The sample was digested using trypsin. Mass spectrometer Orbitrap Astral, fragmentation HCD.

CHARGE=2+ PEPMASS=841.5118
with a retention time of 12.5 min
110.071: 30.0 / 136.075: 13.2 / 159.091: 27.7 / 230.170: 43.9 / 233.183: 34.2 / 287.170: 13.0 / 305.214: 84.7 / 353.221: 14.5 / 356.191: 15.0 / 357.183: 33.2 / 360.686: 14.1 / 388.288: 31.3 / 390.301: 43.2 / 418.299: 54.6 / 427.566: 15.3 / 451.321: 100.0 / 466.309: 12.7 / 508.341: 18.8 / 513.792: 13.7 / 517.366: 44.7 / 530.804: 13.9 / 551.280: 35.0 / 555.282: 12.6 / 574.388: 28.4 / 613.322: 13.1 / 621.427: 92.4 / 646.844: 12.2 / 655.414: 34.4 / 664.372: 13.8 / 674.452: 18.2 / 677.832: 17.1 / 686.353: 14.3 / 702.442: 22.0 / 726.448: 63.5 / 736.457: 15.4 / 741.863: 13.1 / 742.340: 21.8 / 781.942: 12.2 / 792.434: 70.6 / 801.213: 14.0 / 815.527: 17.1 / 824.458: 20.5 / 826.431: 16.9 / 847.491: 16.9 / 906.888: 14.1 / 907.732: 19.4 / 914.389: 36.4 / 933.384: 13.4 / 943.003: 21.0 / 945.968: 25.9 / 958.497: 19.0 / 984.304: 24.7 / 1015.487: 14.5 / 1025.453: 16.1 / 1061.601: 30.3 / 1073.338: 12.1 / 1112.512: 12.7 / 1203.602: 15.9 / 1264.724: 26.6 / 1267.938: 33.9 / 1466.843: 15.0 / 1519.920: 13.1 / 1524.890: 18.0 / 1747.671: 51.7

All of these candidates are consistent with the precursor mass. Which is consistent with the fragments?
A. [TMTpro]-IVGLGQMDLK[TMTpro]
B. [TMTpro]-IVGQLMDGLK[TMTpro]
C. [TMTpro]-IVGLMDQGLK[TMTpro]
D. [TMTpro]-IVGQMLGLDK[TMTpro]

Result: B, [TMTpro]-IVGQLMDGLK[TMTpro].

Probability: 99%
Peak assignments:
- intact tag, 305.214
- a(1), 390.301
- b(1), 418.299
- y(1), 451.321
- b(2), 517.366
- b(3), 574.388
- y(3), 621.427
- a(4), 674.452
- b(4), 702.442
- y(4), 736.457
- b(5), 815.527
- b(7), 1061.601
- y(9), 1264.724